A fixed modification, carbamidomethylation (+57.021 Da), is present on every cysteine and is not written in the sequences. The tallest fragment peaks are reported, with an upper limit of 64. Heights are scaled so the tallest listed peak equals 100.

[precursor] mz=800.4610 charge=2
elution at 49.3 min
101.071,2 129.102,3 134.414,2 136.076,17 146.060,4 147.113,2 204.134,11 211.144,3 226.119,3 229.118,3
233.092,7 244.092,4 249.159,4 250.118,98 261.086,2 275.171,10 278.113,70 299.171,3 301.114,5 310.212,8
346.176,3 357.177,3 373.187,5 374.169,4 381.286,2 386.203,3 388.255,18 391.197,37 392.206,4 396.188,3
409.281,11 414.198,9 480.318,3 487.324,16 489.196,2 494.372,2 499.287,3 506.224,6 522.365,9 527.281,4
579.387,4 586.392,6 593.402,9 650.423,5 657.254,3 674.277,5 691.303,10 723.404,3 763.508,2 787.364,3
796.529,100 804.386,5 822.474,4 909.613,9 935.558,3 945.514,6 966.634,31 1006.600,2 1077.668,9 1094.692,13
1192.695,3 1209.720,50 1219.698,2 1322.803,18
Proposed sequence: NYIDQGIPLVVLAGK 99%
Elemental formula: C74H122N18O21; Calculated mass: 1598.9032 Da; Bond coverage: 12 of 14; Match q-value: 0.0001; Precursor neutral mass: 1598.907 Da; Stretches of unproven order: N1-Y2, P8-L9
Peak assignments:
ion	m/z
y1	147.113
y2	204.134
y3	275.171
y4	388.255
y5	487.324
y6	586.392
y8	796.529
y9	909.613
y10	966.634
y11	1094.692
y12	1209.720
y13	1322.803
b2	278.113
b3	391.197
b4	506.224
b6	691.303
b7	804.386
y1-H2O	129.102
y11-NH3	1077.668
y12-NH3	1192.695
b2-NH3	261.086
b3-H2O	373.187
b3-NH3	374.169
b4-NH3	489.196
b6-NH3	674.277
b7-NH3	787.364
a2	250.118
internal IP	211.144
internal ID	229.118
internal DQ	244.092
internal QGI	299.171
internal DQG	301.114
internal PLV	310.212
internal IDQ	357.177
internal PLVV	409.281
internal IDQG	414.198
internal PLVVL	522.365
internal PLVVLA	593.402
immonium Q	101.071
immonium Y	136.076

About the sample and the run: Peptides were produced with trypsin as the protease. Recorded with HCD fragmentation (instrument: Orbitrap Exploris 480).